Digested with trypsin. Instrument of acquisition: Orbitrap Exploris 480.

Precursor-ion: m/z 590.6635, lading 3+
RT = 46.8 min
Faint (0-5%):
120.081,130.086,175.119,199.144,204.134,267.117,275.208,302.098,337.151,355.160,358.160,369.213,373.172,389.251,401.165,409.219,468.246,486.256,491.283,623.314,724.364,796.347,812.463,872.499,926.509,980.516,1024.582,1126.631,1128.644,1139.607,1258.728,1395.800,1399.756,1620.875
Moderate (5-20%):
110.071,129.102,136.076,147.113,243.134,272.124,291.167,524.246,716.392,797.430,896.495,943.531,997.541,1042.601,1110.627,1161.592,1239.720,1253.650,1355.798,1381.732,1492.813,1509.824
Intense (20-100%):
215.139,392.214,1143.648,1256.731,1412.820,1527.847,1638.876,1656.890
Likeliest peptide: IEDGVLTVARPTENKK
Reliability: near certain
Alternatives: n/a
Calculated monoisotopic mass: 1768.9683 Da; Error: +0.2 ppm; Intensity explained: 73%; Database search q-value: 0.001
Ions assigned:
  147.113 y1
  275.208 y2
  389.251 y3
  716.392 y6
  872.499 y7
  943.531 y8
  1042.601 y9
  1143.648 y10
  1256.731 y11
  1355.798 y12
  1412.820 y13
  1527.847 y14
  1656.890 y15
  243.134 b2
  358.160 b3
  1381.732 b13
  129.102 y1-H2O
  130.086 y1-NH3
  926.509 y8-NH3
  1024.582 y9-H2O
  1395.800 y13-NH3
  1509.824 y14-H2O
  1638.876 y15-H2O
  215.139 a2
  272.124 internal DGV
  302.098 internal EDG
  401.165 internal EDGV